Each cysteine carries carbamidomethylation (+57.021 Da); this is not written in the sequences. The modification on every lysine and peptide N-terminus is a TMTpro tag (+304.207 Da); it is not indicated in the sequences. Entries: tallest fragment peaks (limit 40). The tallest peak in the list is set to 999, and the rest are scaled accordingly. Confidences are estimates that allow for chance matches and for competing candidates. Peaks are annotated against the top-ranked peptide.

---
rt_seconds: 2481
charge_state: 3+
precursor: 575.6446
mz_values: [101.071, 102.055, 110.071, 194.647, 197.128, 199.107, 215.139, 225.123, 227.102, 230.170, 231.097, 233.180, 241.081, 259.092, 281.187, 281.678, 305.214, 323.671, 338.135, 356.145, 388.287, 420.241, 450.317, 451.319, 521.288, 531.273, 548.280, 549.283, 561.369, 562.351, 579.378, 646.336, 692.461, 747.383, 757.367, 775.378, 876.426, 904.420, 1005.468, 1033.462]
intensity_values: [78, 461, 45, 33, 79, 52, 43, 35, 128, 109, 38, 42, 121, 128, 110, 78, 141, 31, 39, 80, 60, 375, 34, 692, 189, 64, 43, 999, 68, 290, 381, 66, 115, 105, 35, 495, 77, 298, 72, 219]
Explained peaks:
451.319 → y1
579.378 → y2
692.461 → y3
420.241 → b1
549.283 → b2
646.336 → b3
775.378 → b4
904.420 → b5
1033.462 → b6
561.369 → y2-H2O
562.351 → y2-NH3
281.678 → y2-NH3^2
531.273 → b2-H2O
757.367 → b4-H2O
521.288 → a2
747.383 → a4
876.426 → a5
1005.468 → a6
199.107 → internal-EP-CO
227.102 → internal-EP
231.097 → internal-EE-CO
241.081 → internal-EE-H2O
259.092 → internal-EE
338.135 → internal-EPE-H2O
356.145 → internal-EPE
101.071 → Imm-Q
102.055 → Imm-E
305.214 → cleaved tag
Proposed sequence: DEPEEELQK
P(correct): 0.99
Modified residues: only the fixed ones
Calculated monoisotopic mass: 1723.9125 Da
Precursor mass error: -0.3 ppm
Backbone bonds with an ion: 8 of 8
Protein: Treacle protein (TCOF1, Q13428)
Taxon: Homo sapiens

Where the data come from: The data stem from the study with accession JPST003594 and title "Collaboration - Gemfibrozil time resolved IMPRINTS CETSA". The sample was obtained from Homo sapiens. Recorded for this sample: strain: PC3; fraction: 17. The proteins underwent trypsin digestion. MS2 spectra: HCD, acquired on Q Exactive.